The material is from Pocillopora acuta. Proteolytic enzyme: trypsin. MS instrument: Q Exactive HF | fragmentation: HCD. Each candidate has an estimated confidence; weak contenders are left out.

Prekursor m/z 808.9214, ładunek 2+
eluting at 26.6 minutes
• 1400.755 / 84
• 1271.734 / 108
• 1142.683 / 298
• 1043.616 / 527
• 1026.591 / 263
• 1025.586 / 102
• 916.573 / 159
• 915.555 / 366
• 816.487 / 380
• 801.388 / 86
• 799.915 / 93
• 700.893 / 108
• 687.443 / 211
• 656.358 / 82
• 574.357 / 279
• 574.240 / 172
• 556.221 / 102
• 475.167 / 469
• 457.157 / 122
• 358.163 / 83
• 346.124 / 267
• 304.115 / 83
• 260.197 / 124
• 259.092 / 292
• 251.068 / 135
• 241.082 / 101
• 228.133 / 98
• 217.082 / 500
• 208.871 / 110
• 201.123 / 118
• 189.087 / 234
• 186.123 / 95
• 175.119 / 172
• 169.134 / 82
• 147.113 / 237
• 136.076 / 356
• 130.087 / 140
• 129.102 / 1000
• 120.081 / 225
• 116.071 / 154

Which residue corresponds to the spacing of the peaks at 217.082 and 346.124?
Gap: 129.042 | Match: glutamate (E) | Residue mass: 129.043

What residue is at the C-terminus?
The residue is lysine (K).

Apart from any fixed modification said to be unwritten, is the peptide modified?
No, there is none to report.

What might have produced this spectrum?
SEEEVQVEIGKEIK
Confidence in the match: very high, 99%
Lower-ranked matches: -

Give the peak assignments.
129.102 y1-H2O, 130.087 y1-NH3, 147.113 y1, 186.123 int. GK, 189.087 a2, 217.082 b2, 228.133 int. VQ, 241.082 int. EE-H2O, 259.092 int. EE, 260.197 y2, 346.124 b3, 358.163 int. EEV, 457.157 b4-H2O, 475.167 b4, 556.221 b5-H2O, 574.240 b5, 574.357 y5, 687.443 y6, 700.893 y12^2, 799.915 p-H2O^2, 816.487 y7, 915.555 y8, 1025.586 y9-H2O, 1026.591 y9-NH3, 1043.616 y9, 1142.683 y10, 1271.734 y11, 1400.755 y12